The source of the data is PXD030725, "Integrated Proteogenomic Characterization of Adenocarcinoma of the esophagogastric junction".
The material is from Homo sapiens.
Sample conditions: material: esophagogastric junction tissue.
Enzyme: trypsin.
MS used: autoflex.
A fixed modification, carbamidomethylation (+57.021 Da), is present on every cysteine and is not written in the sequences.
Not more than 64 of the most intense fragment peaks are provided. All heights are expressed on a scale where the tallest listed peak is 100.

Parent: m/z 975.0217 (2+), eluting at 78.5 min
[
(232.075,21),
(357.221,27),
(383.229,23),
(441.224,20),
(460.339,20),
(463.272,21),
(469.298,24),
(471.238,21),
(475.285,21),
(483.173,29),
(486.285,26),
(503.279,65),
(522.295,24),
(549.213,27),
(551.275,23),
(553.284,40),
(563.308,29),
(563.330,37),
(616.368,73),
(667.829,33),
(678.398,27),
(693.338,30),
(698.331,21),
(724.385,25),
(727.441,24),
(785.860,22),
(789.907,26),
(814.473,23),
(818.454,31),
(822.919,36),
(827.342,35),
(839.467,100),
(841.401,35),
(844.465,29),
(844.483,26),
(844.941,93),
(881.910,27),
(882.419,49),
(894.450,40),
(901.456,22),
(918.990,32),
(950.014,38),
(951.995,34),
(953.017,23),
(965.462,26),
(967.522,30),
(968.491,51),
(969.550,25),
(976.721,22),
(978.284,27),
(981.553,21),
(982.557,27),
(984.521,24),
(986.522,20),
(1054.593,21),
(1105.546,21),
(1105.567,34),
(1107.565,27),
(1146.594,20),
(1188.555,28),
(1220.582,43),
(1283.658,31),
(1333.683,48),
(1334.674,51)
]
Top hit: LFLELLDHEYLTSTVR
Reliability: high
Monoisotopic mass: 1948.0306 Da
Matched intensity: 33%
Peak identities: [(839.467, "y7"), (844.941, "y14++"), (616.368, "b5"), (503.279, "b4"), (968.491, "y8"), (1333.683, "y11"), (1220.582, "y10"), (553.284, "y9++"), (1105.567, "y9"), (563.308, "y5"), (357.221, "y3-H2O"), (844.483, "b7"), (469.298, "int(LELL)"), (981.553, "b8")]